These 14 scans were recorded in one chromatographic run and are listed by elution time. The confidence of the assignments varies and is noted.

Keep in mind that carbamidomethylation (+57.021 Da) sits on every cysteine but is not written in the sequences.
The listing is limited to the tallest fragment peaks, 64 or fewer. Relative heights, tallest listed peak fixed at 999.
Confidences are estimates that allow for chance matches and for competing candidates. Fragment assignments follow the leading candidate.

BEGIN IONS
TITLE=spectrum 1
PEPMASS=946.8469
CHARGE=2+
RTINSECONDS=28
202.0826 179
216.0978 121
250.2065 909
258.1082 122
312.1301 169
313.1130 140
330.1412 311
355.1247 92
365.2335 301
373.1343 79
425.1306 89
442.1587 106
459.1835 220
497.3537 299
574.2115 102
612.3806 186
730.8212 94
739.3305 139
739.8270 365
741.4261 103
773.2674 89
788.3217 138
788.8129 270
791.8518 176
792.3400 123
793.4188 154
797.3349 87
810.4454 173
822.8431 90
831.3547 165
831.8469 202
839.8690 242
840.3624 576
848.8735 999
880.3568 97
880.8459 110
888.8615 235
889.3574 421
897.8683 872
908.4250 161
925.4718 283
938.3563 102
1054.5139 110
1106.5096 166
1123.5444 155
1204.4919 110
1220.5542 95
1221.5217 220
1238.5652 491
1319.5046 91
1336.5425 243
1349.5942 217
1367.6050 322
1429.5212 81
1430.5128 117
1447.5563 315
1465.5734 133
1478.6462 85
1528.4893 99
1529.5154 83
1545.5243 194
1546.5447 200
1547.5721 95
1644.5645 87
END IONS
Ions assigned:
mz,ion
250.2065,y2
365.2335,y3
497.3537,y4
612.3806,y5
741.4261,y6
908.4250,y7
202.0826,b2
330.1412,b3
459.1835,b4
574.2115,b5
810.4454,y7-H3PO4
925.4718,y8-H3PO4
1054.5139,y9-H3PO4
1221.5217,y10-H3PO4
1336.5425,y11-H3PO4
1465.5734,y12-H3PO4
1546.5447,y12-NH3
312.1301,b3-H2O
313.1130,b3-NH3
442.1587,b4-NH3
1545.5243,b13-H3PO4
773.2674,b13-H3PO4^2
897.8683,parent-H3PO4^2
216.0978,SQ internal
258.1082,QE internal
355.1247,QED-H2O internal
373.1343,QED internal
Assignment: NSQEDS(ph)EDS(ph)EDK(+4)DVK(+4) (strong)
Calculated monoisotopic mass: 1891.6849 Da | From protein: Nuclear ubiquitous casein and cyclin-dependent kinase substrate 1 (NUCKS1, Q9H1E3) | Organism: Homo sapiens | Order not fixed by the main ion series: N1-S2, S6-D8, V14-K15

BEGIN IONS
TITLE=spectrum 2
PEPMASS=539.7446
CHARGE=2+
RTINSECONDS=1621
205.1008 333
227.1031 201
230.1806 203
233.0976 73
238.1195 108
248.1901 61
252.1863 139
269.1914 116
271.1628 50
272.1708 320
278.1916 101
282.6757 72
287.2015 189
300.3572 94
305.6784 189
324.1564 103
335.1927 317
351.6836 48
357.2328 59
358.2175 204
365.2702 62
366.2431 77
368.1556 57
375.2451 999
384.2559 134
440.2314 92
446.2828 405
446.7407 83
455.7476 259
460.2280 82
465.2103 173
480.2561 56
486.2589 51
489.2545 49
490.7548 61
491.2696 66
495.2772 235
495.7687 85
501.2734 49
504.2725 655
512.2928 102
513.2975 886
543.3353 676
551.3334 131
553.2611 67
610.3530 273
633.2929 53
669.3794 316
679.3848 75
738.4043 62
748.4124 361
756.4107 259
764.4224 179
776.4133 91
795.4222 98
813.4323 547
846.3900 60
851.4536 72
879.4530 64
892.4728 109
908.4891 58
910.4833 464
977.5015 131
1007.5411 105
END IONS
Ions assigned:
mz,ion
252.1863,y2
365.2702,y3
551.3334,y5
679.3848,y6
846.3900,y7
233.0976,b2
748.4124,y7-H3PO4
879.4530,y8-H3PO4
440.2314,y8-H3PO4^2
205.1008,a2
490.7548,parent-H3PO4^2
Assignment: TMS(ph)QGEITK(+4) (strong)
Calculated monoisotopic mass: 1077.4715 Da | From protein: Unconventional myosin-IXa (MYO9A, B2RTY4) | Organism: Homo sapiens | Order not fixed by the main ion series: T1-M2, G5-E6, T8-K9

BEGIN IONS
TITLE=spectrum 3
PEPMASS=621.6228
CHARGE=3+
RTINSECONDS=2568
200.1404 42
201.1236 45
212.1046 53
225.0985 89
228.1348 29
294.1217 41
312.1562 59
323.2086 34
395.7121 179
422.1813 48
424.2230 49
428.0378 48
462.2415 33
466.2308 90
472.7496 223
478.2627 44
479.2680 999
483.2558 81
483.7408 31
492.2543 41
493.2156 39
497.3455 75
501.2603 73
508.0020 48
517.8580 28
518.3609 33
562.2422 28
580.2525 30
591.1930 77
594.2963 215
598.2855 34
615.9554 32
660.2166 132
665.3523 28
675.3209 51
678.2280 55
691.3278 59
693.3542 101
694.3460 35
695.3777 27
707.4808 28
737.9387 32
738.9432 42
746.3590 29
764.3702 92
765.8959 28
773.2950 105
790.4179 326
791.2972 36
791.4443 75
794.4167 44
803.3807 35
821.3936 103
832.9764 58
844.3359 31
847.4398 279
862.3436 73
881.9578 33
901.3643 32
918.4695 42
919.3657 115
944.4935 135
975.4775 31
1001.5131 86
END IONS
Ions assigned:
mz,ion
479.2680,y4
594.2963,y5
790.4179,y7
395.7121,y7^2
847.4398,y8
424.2230,y8^2
944.4935,y9
472.7496,y9^2
1001.5131,y10
501.2603,y10^2
225.0985,b2
591.1930,b5
678.2280,b6
862.3436,b8
919.3657,b9
462.2415,y4-NH3
492.2543,y10-H2O^2
294.1217,b3-H3PO4
422.1813,b4-H3PO4
493.2156,b5-H3PO4
580.2525,b6-H3PO4
660.2166,b6-H2O
773.2950,b7-H2O
764.3702,b8-H3PO4
844.3359,b8-H2O
821.3936,b9-H3PO4
901.3643,b9-H2O
201.1236,SL internal
212.1046,GPG internal
312.1562,PVD internal
466.2308,PGPVD internal
Assignment: SHS(ph)QASLAGPGPVDPSNR(+6) (very strong)
Calculated monoisotopic mass: 1861.8415 Da | From protein: Cingulin (CGN, Q9P2M7) | Organism: Homo sapiens | Order not fixed by the main ion series: S1-H2, S3-A5, L7-A8, P12-V13, P15-R18

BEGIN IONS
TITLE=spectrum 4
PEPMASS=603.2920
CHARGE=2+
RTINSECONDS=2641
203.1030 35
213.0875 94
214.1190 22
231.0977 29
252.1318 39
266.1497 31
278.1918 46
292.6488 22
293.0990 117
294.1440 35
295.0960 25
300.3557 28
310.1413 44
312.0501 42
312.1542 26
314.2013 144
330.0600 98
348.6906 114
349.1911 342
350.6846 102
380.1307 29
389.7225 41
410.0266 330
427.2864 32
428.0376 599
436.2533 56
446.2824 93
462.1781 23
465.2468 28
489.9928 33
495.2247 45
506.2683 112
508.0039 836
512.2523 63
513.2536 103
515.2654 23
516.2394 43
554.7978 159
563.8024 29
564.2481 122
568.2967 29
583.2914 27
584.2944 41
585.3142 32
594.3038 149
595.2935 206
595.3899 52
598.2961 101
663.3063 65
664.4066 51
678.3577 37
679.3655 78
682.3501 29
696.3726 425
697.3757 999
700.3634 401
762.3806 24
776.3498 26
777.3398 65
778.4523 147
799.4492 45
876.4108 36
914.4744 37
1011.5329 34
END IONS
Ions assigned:
mz,ion
314.2013,y2
427.2864,y3
762.3806,y6
876.4108,y7
231.0977,b2
664.4066,y6-H3PO4
389.7225,y7-H3PO4^2
213.0875,b2-H2O
312.1542,b3-H2O
203.1030,a2
Assignment: ETVNS(ph)PAIYK(+4) (moderate)

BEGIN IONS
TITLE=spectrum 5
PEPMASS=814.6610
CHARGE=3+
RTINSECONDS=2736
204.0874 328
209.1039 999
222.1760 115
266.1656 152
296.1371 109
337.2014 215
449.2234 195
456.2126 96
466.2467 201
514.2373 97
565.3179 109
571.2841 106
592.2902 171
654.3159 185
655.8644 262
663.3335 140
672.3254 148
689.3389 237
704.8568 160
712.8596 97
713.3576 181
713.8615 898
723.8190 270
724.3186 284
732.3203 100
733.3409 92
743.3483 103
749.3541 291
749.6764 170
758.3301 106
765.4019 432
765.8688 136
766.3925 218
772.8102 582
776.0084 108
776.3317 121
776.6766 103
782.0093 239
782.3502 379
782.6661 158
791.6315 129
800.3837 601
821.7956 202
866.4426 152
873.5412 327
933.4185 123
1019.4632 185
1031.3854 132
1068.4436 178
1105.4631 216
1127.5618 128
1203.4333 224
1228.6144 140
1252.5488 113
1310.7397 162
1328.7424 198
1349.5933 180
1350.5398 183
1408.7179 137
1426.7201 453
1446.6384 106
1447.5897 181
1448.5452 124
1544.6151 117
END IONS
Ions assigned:
mz,ion
266.1656,y2
337.2014,y3
466.2467,y4
565.3179,y5
732.3203,y6
821.7956,y14^2
209.1039,b2
296.1371,b3
672.3254,b6
800.3837,b7
449.2234,b8^2
571.2841,b10^2
749.3541,y7-H3PO4
1031.3854,y9-H3PO4
1203.4333,y11-H3PO4
1544.6151,y14-H3PO4
772.8102,y14-H3PO4^2
1068.4436,y19-H3PO4^2
204.0874,b4-H2O^2
654.3159,b6-H2O
782.0093,parent-H3PO4^3
782.3502,parent-H3PO4^3 M+1
Assignment: AHSEK(+4)DQPPFGDS(ph)DDS(ph)VEADK(+4) (very strong)
Calculated monoisotopic mass: 2440.9549 Da | From protein: Mediator of DNA damage checkpoint protein 1 (MDC1, Q14676) | Organism: Homo sapiens | Order not fixed by the main ion series: A1-H2, E4-D6, P9-F10, G11-D15, D20-K21

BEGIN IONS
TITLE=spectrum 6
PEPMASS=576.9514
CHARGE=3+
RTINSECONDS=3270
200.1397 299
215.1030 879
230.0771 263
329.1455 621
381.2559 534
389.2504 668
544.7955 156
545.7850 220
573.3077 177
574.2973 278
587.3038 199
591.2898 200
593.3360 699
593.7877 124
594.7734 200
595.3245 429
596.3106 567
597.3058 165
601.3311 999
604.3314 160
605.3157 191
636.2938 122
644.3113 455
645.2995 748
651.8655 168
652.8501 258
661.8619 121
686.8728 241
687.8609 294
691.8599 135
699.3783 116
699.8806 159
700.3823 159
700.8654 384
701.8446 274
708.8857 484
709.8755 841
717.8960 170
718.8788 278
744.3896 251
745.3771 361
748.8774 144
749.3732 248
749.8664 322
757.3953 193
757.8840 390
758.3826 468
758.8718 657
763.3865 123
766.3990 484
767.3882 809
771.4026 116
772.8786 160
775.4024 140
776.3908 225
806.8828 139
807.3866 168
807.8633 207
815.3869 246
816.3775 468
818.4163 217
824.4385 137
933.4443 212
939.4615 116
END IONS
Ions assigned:
mz,ion
381.2559,y3
593.3360,y5
593.7877,y9^2
644.3113,y10^2
815.3869,y13^2
215.1030,b2
329.1455,b3
544.7955,y9-H3PO4^2
595.3245,y10-H3PO4^2
651.8655,y11-H3PO4^2
708.8857,y12-H3PO4^2
766.3990,y13-H3PO4^2
806.8828,y13-NH3^2
807.3866,y13-NH3^2 M+1
Assignment: VDNLTYR(+6)TS(ph)PDSLR(+6) (strong); or VDNLTYR(+6)T(ph)SPDSLR(+6) (very weak)
Too few site-determining ions to place the modification firmly.
Calculated monoisotopic mass: 1727.8282 Da | From protein: Serine/arginine-rich splicing factor 8 (SRSF8, Q9BRL6) | Organism: Homo sapiens | Order not fixed by the main ion series: Y6-S9, P10-D11, S12-R14

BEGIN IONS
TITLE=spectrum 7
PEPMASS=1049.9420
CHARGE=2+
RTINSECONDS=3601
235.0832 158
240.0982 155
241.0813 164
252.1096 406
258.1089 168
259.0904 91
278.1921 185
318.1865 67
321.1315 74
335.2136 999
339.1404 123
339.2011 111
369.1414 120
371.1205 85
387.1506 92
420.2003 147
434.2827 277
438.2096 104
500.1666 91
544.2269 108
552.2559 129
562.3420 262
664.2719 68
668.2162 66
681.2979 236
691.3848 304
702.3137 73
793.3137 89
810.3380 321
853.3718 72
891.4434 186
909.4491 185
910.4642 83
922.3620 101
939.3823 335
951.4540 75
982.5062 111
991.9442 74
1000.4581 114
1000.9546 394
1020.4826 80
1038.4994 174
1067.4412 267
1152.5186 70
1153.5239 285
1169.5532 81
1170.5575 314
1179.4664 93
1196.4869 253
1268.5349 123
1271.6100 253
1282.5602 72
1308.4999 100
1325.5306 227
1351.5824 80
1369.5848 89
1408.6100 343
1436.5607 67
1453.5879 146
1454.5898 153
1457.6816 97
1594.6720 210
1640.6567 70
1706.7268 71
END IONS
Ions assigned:
mz,ion
1268.5349,y10
1369.5848,y11
544.2269,b5
982.5062,y8-H3PO4
1170.5575,y10-H3PO4
1271.6100,y11-H3PO4
1351.5824,y11-H2O
1457.6816,y12-H3PO4
1000.9546,parent-H3PO4^2
Assignment: LAEDDWTGMES(ph)EEENK(+4)K(+4) (strong)
Calculated monoisotopic mass: 2097.8690 Da | From protein: Snurportin-1 (SNUPN, O95149) | Organism: Homo sapiens | Order not fixed by the main ion series: L1-D5, G8-K17

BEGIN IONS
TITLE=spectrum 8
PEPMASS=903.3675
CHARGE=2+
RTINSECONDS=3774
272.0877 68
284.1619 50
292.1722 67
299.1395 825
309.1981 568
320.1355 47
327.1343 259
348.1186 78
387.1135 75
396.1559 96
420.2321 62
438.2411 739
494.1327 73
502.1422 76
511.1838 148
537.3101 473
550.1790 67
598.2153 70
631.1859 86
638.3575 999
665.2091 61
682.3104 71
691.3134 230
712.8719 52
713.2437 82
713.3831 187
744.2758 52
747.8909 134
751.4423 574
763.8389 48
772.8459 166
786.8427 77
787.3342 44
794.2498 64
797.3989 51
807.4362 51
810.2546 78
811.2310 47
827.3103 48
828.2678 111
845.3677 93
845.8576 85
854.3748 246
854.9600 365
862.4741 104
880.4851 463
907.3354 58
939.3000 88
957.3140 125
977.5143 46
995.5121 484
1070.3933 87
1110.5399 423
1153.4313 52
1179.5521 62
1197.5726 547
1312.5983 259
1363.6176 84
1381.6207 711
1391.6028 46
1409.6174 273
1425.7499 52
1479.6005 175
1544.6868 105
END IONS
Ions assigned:
mz,ion
309.1981,y2
438.2411,y3
537.3101,y4
638.3575,y5
751.4423,y6
880.4851,y7
995.5121,y8
1110.5399,y9
1197.5726,y10
1312.5983,y11
1479.6005,y12
327.1343,b2
494.1327,b3
292.1722,y2-NH3
420.2321,y3-H2O
862.4741,y7-H2O
1179.5521,y10-H2O
1381.6207,y12-H3PO4
691.3134,y12-H3PO4^2
1544.6868,y13-H3PO4
772.8459,y13-H3PO4^2
396.1559,b3-H3PO4
511.1838,b4-H3PO4
598.2153,b5-H3PO4
713.2437,b6-H3PO4
828.2678,b7-H3PO4
957.3140,b8-H3PO4
1070.3933,b9-H3PO4
299.1395,a2
854.3748,parent-H3PO4^2
Assignment: YYS(ph)DSDDELTVEQR(+6) (very strong)
Calculated monoisotopic mass: 1804.7136 Da | From protein: Biorientation of chromosomes in cell division protein 1-like 1 (BOD1L1, Q8NFC6) | Organism: Homo sapiens | Order not fixed by the main ion series: Q13-R14

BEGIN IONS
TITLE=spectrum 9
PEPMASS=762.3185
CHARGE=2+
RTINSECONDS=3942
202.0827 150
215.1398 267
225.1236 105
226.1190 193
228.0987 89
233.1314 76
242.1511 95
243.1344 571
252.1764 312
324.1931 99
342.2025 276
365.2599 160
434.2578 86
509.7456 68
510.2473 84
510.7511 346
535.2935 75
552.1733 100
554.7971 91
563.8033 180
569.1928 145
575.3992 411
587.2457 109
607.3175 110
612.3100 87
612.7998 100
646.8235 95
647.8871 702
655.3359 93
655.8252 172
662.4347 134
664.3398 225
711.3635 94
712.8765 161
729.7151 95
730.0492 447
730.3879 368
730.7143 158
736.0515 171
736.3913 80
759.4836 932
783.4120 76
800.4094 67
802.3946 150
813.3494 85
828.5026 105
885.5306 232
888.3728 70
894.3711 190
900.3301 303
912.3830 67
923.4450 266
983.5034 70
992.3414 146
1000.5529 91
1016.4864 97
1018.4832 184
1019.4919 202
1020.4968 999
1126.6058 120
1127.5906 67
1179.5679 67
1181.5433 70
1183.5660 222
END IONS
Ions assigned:
mz,ion
252.1764,y2
365.2599,y3
575.3992,y5
662.4347,y6
759.4836,y7
983.5034,y9
202.0827,b2
828.5026,y8-H3PO4
885.5306,y9-H3PO4
1000.5529,y10-H3PO4
Assignment: NSGS(ph)DGS(ph)PSPLLAR(+6) (very strong)
Calculated monoisotopic mass: 1522.6161 Da | From protein: Nck-associated protein 5-like (NCKAP5L, Q9HCH0) | Organism: Homo sapiens | Order not fixed by the main ion series: N1-S2, G3-D5, G6-S7, P10-L11, A13-R14

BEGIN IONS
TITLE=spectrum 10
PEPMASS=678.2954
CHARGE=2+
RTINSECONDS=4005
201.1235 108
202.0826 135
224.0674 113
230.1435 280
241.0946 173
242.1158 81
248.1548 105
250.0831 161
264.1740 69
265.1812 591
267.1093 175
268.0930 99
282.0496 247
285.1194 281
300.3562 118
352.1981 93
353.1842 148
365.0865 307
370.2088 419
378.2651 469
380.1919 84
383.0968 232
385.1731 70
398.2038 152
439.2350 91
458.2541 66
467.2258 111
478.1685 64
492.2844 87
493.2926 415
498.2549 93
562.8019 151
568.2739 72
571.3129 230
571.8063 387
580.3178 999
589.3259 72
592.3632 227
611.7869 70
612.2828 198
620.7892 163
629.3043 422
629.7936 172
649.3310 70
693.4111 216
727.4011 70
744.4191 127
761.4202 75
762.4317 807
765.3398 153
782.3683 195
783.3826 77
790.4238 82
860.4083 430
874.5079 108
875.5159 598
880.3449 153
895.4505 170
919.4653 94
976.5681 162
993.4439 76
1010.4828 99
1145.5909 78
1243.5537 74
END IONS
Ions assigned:
mz,ion
265.1812,y2
378.2651,y3
493.2926,y4
592.3632,y5
693.4111,y6
860.4083,y7
282.0496,b2
383.0968,b3
248.1548,y2-NH3
762.4317,y7-H3PO4
875.5159,y8-H3PO4
976.5681,y9-H3PO4
285.1194,b3-H3PO4
365.0865,b3-H2O
398.2038,b4-H3PO4
478.1685,b4-H2O
880.3449,b8-H3PO4
629.3043,parent-H3PO4^2
201.1235,TV internal
Assignment: S(ph)NTIS(ph)TVDLNK(+4) (strong); or S(ph)NTIST(ph)VDLNK(+4) (very weak)
Too few site-determining ions to place the modification firmly.
Calculated monoisotopic mass: 1354.5721 Da | From protein: GRB2-associated-binding protein 1 (GAB1, Q13480) | Organism: Homo sapiens | Order not fixed by the main ion series: S1-N2, N10-K11

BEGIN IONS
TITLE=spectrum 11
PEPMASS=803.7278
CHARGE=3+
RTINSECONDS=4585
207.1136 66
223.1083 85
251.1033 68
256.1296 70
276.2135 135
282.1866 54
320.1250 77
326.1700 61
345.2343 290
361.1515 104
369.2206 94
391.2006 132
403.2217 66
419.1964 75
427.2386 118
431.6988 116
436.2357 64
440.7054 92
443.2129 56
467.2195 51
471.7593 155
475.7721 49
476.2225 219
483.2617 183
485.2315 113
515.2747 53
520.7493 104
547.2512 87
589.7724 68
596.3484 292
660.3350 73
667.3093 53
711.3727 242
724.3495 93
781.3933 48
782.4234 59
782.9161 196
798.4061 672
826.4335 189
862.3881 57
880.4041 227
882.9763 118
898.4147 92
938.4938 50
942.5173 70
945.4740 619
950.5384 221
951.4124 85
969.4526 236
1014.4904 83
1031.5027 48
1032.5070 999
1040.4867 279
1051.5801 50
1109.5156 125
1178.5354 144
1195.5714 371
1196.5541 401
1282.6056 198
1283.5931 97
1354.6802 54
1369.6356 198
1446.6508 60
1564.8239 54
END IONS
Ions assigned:
mz,ion
403.2217,y3
427.2386,y7^2
950.5384,y8
475.7721,y8^2
1051.5801,y9
1354.6802,y12
1564.8239,y14
782.9161,y14^2
826.4335,y15^2
882.9763,y16^2
938.4938,y17-NH3^2
256.1296,b3-H3PO4
419.1964,b4-H3PO4
547.2512,b5-H3PO4
660.3350,b6-H3PO4
Assignment: S(ph)VSYQLSPLDSTTPHTLVHDK(+4) (strong); or SVS(ph)YQLSPLDSTTPHTLVHDK(+4) (very weak)
Too few site-determining ions to place the modification firmly.
Calculated monoisotopic mass: 2408.1563 Da | From protein: Protein phosphatase 1 regulatory subunit 16A (PPP1R16A, Q96I34) | Organism: Homo sapiens | Order not fixed by the main ion series: S1-Q5, P8-L9, D10-T12, H15-V18, H19-K21

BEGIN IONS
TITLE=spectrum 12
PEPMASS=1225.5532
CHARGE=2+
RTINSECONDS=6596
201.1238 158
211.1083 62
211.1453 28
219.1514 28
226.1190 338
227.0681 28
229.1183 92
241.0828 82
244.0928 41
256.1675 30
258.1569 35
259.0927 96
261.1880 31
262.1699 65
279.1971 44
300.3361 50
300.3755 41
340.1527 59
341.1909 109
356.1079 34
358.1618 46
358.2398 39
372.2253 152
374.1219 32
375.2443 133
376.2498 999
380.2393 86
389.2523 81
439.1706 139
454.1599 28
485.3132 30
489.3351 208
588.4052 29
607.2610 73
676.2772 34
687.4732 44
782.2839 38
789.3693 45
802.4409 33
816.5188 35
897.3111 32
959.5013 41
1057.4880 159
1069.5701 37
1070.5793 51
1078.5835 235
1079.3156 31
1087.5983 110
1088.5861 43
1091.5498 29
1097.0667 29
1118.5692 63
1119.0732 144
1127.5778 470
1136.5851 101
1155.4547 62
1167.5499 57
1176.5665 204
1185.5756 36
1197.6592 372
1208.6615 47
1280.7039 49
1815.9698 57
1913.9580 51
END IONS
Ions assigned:
mz,ion
389.2523,y3
802.4409,y7
1197.6592,y11
258.1569,b2
439.1706,b3
607.2610,b5
372.2253,y3-NH3
1280.7039,y12-H3PO4
1913.9580,y18-H3PO4
341.1909,b3-H3PO4
676.2772,b6-H3PO4
789.3693,b7-H3PO4
1155.4547,b10-H3PO4
1176.5665,parent-H3PO4^2
Assignment: TRT(ph)PAS(ph)INAT(ph)PANINLADLTR (strong)
Calculated monoisotopic mass: 2449.0805 Da | From protein: Transcription elongation factor SPT6 (SUPT6H, Q7KZ85) | Organism: Homo sapiens | Order not fixed by the main ion series: T1-R2, P4-A5, S6-T10, P11-I14, N15-D18, L19-R21

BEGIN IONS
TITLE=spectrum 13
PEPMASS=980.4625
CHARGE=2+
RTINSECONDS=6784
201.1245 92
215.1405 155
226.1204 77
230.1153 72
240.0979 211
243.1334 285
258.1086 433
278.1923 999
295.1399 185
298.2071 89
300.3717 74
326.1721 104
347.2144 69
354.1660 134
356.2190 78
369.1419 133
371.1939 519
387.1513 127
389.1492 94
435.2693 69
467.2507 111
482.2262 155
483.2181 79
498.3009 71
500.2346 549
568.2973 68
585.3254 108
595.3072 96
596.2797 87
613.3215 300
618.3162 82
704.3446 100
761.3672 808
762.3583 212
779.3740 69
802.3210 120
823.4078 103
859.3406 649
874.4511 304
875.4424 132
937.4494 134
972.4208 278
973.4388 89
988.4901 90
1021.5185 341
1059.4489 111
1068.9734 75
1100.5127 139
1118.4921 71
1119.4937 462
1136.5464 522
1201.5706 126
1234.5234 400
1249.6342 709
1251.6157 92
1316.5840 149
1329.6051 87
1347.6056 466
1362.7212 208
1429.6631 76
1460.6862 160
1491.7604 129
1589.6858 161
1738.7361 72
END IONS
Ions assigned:
mz,ion
278.1923,y2
802.3210,y6
859.3406,y7
972.4208,y8
1119.4937,y9
1234.5234,y10
1347.6056,y11
1460.6862,y12
243.1334,b2
371.1939,b3
500.2346,b4
613.3215,b5
988.4901,b8
347.2144,y3-H3PO4
704.3446,y6-H3PO4
761.3672,y7-H3PO4
874.4511,y8-H3PO4
1021.5185,y9-H3PO4
1136.5464,y10-H3PO4
1249.6342,y11-H3PO4
1329.6051,y11-H2O
1362.7212,y12-H3PO4
1491.7604,y13-H3PO4
354.1660,b3-NH3
482.2262,b4-H2O
595.3072,b5-H2O
215.1405,a2
585.3254,a5
230.1153,EQ-CO internal
240.0979,EQ-H2O internal
258.1086,EQ internal
356.2190,EIL internal
369.1419,EQE-H2O internal
387.1513,EQE internal
Assignment: LEQEILDFIGNNES(ph)PR(+6) (very strong)
Calculated monoisotopic mass: 1958.9082 Da | From protein: R3H domain-containing protein 1 (R3HDM1, Q15032) | Organism: Homo sapiens | Order not fixed by the main ion series: L1-E2, N11-S14, P15-R16

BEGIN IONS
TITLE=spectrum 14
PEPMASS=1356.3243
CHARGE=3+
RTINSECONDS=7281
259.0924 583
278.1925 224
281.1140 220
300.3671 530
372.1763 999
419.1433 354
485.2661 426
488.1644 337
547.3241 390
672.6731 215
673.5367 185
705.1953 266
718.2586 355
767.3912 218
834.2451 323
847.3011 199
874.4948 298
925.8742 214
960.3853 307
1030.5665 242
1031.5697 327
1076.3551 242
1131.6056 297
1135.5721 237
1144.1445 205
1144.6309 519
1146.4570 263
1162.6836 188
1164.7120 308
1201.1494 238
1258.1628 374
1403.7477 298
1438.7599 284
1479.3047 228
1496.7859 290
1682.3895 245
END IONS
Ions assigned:
mz,ion
705.1953,y6
834.2451,y7
1076.3551,y9
259.0924,b2
372.1763,b3
485.2661,b4
1031.5697,b9
874.4948,b16^2
419.1433,y4-H3PO4
547.3241,PM(ox)GLK(+4) internal
Assignment: EELLK(+4)PM(ox)GLK(+4)PDGTITPLEEALNQYSVIEETSS(ph)DTD (weak); or EELLK(+4)PM(ox)GLK(+4)PDGTITPLEEALNQYSVIEETS(ph)SDTD (very weak); or EELLK(+4)PM(ox)GLK(+4)PDGTITPLEEALNQYSVIEETSSDT(ph)D (very weak); or EELLK(+4)PM(ox)GLK(+4)PDGTITPLEEALNQYSVIEET(ph)SSDTD (very weak)
Too few site-determining ions to place the modification firmly.
From protein: Chaperone Ric-8B (RIC8B, Q9NVN3) | Organism: Homo sapiens

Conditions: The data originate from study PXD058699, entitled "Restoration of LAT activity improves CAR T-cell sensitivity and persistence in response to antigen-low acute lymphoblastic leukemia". The sample was prepared from Homo sapiens. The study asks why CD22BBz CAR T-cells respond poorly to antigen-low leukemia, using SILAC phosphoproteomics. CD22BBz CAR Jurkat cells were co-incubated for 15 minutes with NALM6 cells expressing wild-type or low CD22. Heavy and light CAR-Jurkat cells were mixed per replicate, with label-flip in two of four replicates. Experimental condition: strain: Jurkat (CD22BBz CAR clone) co-incubated with NALM6; material: cells; time: 15 min co-incubation; extract: phosphopeptides (TiO2 and Fe-NTA enrichment); fraction: high pH fraction 6. Digested with trypsin. Spectra were acquired by HCD fragmentation; the instrument was Q Exactive HF-X.